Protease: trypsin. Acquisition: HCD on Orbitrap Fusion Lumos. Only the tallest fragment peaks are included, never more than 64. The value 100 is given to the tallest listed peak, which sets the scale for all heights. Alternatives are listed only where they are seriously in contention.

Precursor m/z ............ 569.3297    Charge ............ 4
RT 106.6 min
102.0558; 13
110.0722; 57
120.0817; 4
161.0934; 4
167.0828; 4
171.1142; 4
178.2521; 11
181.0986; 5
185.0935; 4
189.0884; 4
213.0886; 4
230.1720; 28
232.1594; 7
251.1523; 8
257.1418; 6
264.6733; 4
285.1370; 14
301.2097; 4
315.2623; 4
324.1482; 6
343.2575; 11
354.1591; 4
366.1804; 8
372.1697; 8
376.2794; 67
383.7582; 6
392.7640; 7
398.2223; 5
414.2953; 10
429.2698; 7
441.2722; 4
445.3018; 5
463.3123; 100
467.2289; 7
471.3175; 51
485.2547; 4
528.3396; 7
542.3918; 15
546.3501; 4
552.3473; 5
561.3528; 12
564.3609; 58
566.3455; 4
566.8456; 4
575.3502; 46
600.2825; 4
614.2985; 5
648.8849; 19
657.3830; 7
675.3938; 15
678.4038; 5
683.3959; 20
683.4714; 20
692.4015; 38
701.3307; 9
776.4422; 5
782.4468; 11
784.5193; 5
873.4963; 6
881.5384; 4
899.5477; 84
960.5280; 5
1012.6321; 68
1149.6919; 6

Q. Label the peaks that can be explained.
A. imm(E) 102.0558, imm(H) 110.0722, imm(F) 120.0817, int TS-CO 161.0934, int SP-H2O 167.0828, int SP 185.0935, int TS 189.0884, cleaved tag 230.1720, y2²⁺ 232.1594, int LH 251.1523, int HF-CO 257.1418, int HF 285.1370, a1 315.2623, b1 343.2575, int HFS-H2O 354.1591, int DLH 366.1804, int HFS 372.1697, y1 376.2794, int LHF 398.2223, b2 414.2953, y2-H2O 445.3018, y2 463.3123, int TDLH 467.2289, b3 471.3175, int LHFS 485.2547, y3-H2O 546.3501, y3 564.3609, b9-H2O²⁺ 566.3455, b9-H2O²⁺ isotope 566.8456, b9²⁺ 575.3502, b10²⁺ 648.8849, y4-H2O 675.3938, b11-H2O²⁺ 683.3959, b5 683.4714, b11²⁺ 692.4015, y5-H2O 776.4422, b13-H2O²⁺ 782.4468, b6 784.5193, y6-H2O 873.4963, b7-H2O 881.5384, b7 899.5477, y7-H2O 960.5280, b8 1012.6321, b9 1149.6919

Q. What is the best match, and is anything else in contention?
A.
#1 [TMT6plex]-LAGVLTDLHFSPTETSK[TMT6plex] 99%

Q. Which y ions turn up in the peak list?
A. y1, y2 and y3.

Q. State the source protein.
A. UDP-N-acetylglucosamine 2-epimerase (non-hydrolyzing) (Dhaf_4822, B8FZ65), residues 139 to 155.

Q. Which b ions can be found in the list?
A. b1, b2, b3, b5, b6, b7, b8, b9, b10 and b11.

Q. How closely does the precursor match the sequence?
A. Calculated m/z 569.3241 implies an error of +9.8 ppm.